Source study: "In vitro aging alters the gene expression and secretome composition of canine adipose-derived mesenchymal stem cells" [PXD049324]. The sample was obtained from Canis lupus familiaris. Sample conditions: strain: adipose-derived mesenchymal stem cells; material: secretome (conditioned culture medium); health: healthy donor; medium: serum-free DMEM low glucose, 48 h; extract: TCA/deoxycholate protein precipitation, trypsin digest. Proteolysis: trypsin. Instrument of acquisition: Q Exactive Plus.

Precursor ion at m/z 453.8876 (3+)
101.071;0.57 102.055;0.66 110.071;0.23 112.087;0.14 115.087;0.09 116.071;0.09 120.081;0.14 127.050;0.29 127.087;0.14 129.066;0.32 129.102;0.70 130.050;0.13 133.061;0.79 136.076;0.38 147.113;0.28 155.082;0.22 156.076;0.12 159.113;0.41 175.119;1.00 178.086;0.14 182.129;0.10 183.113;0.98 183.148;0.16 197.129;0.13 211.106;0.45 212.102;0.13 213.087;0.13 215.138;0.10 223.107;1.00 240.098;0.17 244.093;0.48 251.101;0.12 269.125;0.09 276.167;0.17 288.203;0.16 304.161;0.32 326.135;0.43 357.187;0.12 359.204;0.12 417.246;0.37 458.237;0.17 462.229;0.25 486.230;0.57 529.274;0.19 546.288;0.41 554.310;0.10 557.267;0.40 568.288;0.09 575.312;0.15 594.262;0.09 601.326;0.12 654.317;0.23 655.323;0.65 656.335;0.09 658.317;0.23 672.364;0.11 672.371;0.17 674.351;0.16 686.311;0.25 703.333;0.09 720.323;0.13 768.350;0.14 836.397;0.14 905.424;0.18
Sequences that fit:
  AREEAEQELER (99%)
Elemental formula: C54H90N18O23; Precursor mass error: -1.2 ppm; Share of listed intensity explained: 32%; Backbone bonds with an ion: 8 of 10; Source protein: Plectin (PLEC, A0A8I3N0L9)
What each peak is:
175.119 → y1
304.161 → y2
417.246 → y3
546.288 → y4
674.351 → y5
357.187 → b3
486.230 → b4
557.267 → b5
686.311 → b6
656.335 → y5-H2O
458.237 → a4
529.274 → a5
658.317 → a6
101.071 → immonium Q
102.055 → immonium E
112.087 → immonium R-NH3